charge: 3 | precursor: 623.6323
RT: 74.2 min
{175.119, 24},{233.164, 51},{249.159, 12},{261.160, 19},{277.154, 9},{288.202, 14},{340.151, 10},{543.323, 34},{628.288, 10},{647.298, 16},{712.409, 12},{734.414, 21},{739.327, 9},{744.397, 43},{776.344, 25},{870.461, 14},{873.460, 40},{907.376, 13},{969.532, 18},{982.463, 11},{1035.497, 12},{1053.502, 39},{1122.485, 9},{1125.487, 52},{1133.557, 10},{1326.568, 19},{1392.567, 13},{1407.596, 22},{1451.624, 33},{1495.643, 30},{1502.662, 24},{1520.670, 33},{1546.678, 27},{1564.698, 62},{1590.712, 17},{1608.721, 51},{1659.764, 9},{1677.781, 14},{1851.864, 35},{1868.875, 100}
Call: FLLGTTNPQDSNPGTIR plus a calcium ion in place of two protons (+37.947 Da), site not determined
P(correct): 40%
Lower-ranked matches: other [60%]
Observed mass: 1867.875 Da
Peak labels:
mz,ion
175.12,y(1)
233.16,a(2)
261.16,b(2)
288.20,y(2)
543.32,y(5)
739.33,y(14)-H2O 2+
744.40,y(7)
1122.49,y(10)
1125.49,b(10)
1326.57,b(12)
1495.64,y(14)
1590.71,y(15)-H2O
1608.72,y(15)
1868.88,precursor

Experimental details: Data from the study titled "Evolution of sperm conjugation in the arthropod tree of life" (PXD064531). The sample: organism: Cuerna striata; material: spermatostyles (pooled from several males); extract: SDS-PAGE gel slice, in-gel tryptic digest; fraction: gel slice 4. The protein sample was treated with trypsin for digestion. The mass spectrometer used for acquisition was Orbitrap Fusion Lumos.